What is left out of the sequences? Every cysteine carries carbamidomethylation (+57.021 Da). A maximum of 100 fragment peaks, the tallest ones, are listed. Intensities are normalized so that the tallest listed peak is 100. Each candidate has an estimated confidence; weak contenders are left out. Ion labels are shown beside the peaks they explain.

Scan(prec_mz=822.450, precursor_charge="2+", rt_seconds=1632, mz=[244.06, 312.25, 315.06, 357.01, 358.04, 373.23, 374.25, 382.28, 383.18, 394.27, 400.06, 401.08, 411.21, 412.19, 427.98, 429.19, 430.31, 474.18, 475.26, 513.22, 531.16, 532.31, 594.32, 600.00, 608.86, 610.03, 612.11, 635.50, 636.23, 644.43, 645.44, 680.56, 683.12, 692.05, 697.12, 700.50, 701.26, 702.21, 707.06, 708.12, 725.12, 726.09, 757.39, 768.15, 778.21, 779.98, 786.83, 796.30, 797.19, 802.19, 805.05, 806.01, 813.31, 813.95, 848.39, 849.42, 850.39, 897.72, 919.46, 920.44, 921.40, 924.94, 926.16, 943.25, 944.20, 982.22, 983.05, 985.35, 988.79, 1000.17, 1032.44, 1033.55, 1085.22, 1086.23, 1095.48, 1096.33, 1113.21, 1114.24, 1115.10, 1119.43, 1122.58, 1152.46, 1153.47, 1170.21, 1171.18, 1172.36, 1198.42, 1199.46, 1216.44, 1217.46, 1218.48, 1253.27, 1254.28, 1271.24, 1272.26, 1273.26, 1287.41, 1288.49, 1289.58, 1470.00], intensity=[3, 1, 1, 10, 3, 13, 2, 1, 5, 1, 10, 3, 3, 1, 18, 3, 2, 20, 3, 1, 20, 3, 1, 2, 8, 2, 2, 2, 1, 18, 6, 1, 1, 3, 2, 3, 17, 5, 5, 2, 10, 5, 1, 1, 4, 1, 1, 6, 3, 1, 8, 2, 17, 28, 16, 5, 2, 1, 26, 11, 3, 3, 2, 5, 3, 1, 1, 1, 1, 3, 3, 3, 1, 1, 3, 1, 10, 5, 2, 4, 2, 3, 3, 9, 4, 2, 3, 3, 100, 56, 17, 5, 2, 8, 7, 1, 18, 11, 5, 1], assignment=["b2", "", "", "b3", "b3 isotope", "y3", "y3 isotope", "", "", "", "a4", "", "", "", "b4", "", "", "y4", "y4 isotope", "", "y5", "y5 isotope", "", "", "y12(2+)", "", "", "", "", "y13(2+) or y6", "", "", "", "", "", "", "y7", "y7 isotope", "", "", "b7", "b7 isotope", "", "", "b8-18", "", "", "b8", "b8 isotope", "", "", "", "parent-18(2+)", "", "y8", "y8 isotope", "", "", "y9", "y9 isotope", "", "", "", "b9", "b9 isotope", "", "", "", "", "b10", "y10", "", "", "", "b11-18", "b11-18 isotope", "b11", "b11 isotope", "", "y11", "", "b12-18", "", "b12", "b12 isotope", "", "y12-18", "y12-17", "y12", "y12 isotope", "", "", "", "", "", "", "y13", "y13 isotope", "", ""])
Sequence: WGIAPSIAFGLGTPTR (prob. 99%)
Molecular formula: C77H118N20O20
Share of listed intensity explained: 74%
Cleavages seen: 12 of 15
Precursor neutral mass: 1642.885 Da
Order not shown by the fragments: W1-G2, P14-R16

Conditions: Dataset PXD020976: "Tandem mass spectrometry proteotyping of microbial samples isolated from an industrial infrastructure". Microbial isolates from water of two industrial radionuclide storage pools were cultured and identified by tandem mass spectrometry proteotyping (phylopeptidomics). Each isolate proteome was analysed to determine its taxonomy, with no experimental comparison between conditions. The digestion used trypsin. Instrument = LTQ Orbitrap. Fragment tolerance: 0.5 m/z.